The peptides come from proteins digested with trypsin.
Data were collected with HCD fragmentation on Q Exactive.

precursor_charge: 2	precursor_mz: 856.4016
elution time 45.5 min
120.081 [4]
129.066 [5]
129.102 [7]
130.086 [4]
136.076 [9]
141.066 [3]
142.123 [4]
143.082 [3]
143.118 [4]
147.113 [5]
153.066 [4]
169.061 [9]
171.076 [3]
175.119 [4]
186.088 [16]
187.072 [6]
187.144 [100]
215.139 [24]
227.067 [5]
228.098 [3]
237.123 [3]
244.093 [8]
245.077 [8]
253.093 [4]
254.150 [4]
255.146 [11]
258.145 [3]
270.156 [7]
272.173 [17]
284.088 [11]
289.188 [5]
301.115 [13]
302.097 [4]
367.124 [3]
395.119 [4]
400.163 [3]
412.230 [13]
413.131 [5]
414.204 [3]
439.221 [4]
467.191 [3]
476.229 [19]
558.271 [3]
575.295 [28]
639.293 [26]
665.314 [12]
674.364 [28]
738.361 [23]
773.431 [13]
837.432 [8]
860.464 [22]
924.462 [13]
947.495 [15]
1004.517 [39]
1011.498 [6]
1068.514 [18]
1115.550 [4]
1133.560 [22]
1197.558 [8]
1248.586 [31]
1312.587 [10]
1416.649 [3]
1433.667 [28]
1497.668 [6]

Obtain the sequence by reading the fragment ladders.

Precursor m/z 856.4016 at 2+ works out to 1710.789 Da neutral mass.

Series: y; read from: C-terminus; start: water plus a proton (19.018):
y1 175.119: +156.101 = R
y2 272.173: +97.054 = P
y4 476.229: +204.056 = a gap that may be G + M(+15.99) (this step gives no order)
y5 639.293: +163.064 = Y
y6 738.361: +99.068 = V
y7 837.432: +99.071 = V
y8 924.462: +87.030 = S
y9 1011.498: +87.036 = S
y10 1068.514: +57.016 = G
y11 1197.558: +129.044 = E
y12 1312.587: +115.029 = D
y14 1497.668: +185.081 = a gap that may be A + N, or G + Q (this step gives no order)
What is left from the last y ion to MH+: 214.13 = a gap that may be L/I + T (this step gives no order)

Combined: [214.13 Da][185.081 Da]DEGSSVVY[204.056 Da]PR. These steps give only the mass of each gap.

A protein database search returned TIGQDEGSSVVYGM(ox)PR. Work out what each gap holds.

TI weighs 214.132, for the gap of 214.13.
GQ weighs 185.080, for the gap of 185.081.
GM(ox) weighs 204.057, for the gap of 204.056.
Total: 1710.788 Da calculated, 1710.789 Da from the precursor.

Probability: 99%
Peak annotations:
136.076 → imm. Y
169.061 → internal EG-H2O
175.119 → y1
186.088 → internal GQ
187.072 → internal EG
187.144 → a2
215.139 → b2
227.067 → internal DE-H2O
244.093 → internal QD
245.077 → internal DE
254.150 → b3-H2O
255.146 → y2-NH3
272.173 → y2
284.088 → internal DEG-H2O
301.115 → internal GQD
302.097 → internal DEG
412.230 → y4-CH4SO
476.229 → y4
575.295 → y5-CH4SO
639.293 → y5
674.364 → y6-CH4SO
738.361 → y6
773.431 → y7-CH4SO
837.432 → y7
860.464 → y8-CH4SO
924.462 → y8
947.495 → y9-CH4SO
1004.517 → y10-CH4SO
1011.498 → y9
1068.514 → y10
1133.560 → y11-CH4SO
1197.558 → y11
1248.586 → y12-CH4SO
1312.587 → y12
1433.667 → y14-CH4SO
1497.668 → y14